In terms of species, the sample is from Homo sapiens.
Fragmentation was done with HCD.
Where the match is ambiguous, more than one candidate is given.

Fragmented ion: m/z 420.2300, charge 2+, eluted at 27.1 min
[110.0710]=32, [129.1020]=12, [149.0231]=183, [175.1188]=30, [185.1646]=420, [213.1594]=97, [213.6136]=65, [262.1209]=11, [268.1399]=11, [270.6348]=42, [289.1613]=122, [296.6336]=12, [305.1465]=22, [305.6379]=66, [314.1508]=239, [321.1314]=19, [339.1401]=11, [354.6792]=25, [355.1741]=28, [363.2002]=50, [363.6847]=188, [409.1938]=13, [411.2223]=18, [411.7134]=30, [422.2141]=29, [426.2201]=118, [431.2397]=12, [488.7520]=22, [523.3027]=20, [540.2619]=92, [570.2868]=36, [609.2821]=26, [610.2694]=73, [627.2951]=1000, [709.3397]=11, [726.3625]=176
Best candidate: IVSNHGGR (prob. 90%)
PTMs: none | Chemical formula: C34H58N14O11 | Calculated monoisotopic mass: 838.4409 Da | Share of listed intensity explained: 89% | Source protein: 2-Hydroxyacid oxidase 2 (HAO2, Q9NYQ3) | Observed mass: 838.445 Da | Order not shown by the fragments: none
Peak identities:
* 627.2951 = y_6
* 185.1646 = a_2
* 314.1508 = y_6 2+
* 363.6847 = y_7 2+
* 726.3625 = y_7
* 289.1613 = y_3
* 426.2201 = y_4
* 213.1594 = b_2
* 540.2619 = y_5
* 610.2694 = y_6-NH3
* 305.6379 = y_6-NH3 2+
* 213.6136 = y_4 2+
* 270.6348 = y_5 2+
* 110.0710 = imm H
* 175.1188 = y_1
* 411.7134 = parent-NH3 2+
* 355.1741 = y_7-NH3 2+
* 609.2821 = y_6-H2O
* 354.6792 = y_7-H2O 2+
* 305.1465 = y_6-H2O 2+
* 321.1314 = internal SNH-H2O
* 411.2223 = parent-H2O 2+
* 409.1938 = y_4-NH3
* 339.1401 = internal SNH
* 262.1209 = y_5-NH3 2+
* 709.3397 = y_7-NH3